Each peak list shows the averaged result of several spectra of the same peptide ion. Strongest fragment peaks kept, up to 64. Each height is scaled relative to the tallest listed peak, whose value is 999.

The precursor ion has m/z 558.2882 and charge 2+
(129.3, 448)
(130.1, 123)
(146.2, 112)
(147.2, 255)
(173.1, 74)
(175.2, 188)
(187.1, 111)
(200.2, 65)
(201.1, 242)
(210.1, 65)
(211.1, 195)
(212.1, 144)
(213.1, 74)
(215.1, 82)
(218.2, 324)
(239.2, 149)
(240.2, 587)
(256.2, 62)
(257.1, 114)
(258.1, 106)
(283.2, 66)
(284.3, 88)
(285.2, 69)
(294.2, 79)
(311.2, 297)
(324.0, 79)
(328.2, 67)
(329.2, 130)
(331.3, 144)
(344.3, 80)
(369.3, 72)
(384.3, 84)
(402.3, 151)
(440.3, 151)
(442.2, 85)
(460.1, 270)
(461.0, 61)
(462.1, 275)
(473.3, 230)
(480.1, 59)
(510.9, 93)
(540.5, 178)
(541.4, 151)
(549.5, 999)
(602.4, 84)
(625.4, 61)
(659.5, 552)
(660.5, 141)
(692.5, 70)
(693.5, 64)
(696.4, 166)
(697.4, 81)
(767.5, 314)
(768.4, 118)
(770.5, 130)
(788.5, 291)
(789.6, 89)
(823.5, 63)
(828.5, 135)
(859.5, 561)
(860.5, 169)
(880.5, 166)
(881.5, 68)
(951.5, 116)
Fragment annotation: 147.2: y1; 200.2: y2-H2O; 201.1: y2-NH3; 218.2: y2; 239.2: b2-H2O; 240.2: b2-NH3; 257.1: b2; 311.2: b3-NH3; 328.2: b3; 331.3: y3; 384.3: y4-H2O; 402.3: y4; 440.3: b4-NH3; 473.3: y5; 549.5: p-H2O++; 602.4: y6; 625.4: b6-H2O; 659.5: y7; 660.5: y7 isotope; 696.4: b7-H2O; 697.4: b7-H2O isotope; 770.5: y8-H2O; 788.5: y8; 789.6: y8 isotope; 859.5: y9; 860.5: y9 isotope; 880.5: b9-H2O; 951.5: b10-H2O
First choice: QQAEGEAALAK, probability 0.99
Molecular formula: C46H78N14O18
Backbone bonds with an ion: 9 of 10

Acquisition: Sampled organism(s): Zea mays. Precursor fragmentation: HCD. MS2 resolution: low (0.5 m/z tolerance).